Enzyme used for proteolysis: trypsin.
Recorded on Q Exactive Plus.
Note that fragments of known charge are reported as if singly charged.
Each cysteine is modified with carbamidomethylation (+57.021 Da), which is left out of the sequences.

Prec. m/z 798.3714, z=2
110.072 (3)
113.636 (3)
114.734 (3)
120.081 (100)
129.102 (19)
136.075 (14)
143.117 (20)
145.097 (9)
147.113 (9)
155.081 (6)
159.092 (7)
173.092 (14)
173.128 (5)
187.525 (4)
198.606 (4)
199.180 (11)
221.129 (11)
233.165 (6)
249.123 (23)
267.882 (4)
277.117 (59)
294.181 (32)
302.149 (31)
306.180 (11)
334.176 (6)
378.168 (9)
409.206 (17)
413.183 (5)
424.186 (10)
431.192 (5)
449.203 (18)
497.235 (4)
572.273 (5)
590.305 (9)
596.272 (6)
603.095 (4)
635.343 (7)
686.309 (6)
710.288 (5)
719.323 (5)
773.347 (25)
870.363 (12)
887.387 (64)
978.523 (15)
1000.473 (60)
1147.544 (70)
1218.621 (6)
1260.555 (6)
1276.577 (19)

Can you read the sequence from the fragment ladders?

The neutral mass of the precursor (m/z 798.3714, 2+) is 1594.728 Da.

The y ions, taken from the C-terminus, build up from water plus a proton (19.018):
y1 147.113: +128.095 = K
y2 294.181: +147.068 = F
y3 409.206: +115.025 = D
y4 572.273: +163.067 = Y
y5 686.309: +114.036 = N
y6 773.347: +87.038 = S
y7 887.387: +114.040 = N
y8 1000.473: +113.086 = L/I
y9 1147.544: +147.071 = F
y10 1276.577: +129.033 = E
MH+ exceeds the last y ion by 319.16, corresponding to a gap that may be R + Y (this step gives no order)

b ions read from the N-terminal end; the starting point is a proton (1.007):
b2 173.092: +172.085 = a gap that may be A + T (this step gives no order)
b4 449.203: +276.111 = a gap that may be E + F (this step gives no order)
b5 596.272: +147.069 = F

The complement of y 1276.577 lies 147.07 from b 173.092: F

These singly charged ions give only part of the sequence: <172.085>FEFLNSNYDFK. Leu and Ile weigh the same, so both are written L.

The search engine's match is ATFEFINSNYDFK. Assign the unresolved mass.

AT accounts for the 172.085 gap (calc. 172.085).
Its calculated mass is 1594.730 Da, and the precursor gives 1594.728.

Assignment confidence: 99%
Ion assignments: 147.113 [y1], 294.181 [y2], 409.206 [y3], 572.273 [y4], 686.309 [y5], 773.347 [y6], 887.387 [y7], 1000.473 [y8], 1147.544 [y9], 1276.577 [y10], 173.092 [b2], 449.203 [b4], 596.272 [b5], 129.102 [y1-H2O], 378.168 [y6-H2O++], 870.363 [y7-NH3], 155.081 [b2-H2O], 302.149 [b3-H2O], 431.192 [b4-H2O], 145.097 [a2], 221.129 [int(TF-CO)], 249.123 [int(TF)], 277.117 [int(FE)], 424.186 [int(FEF)], 120.081 [immonium F], 136.075 [immonium Y]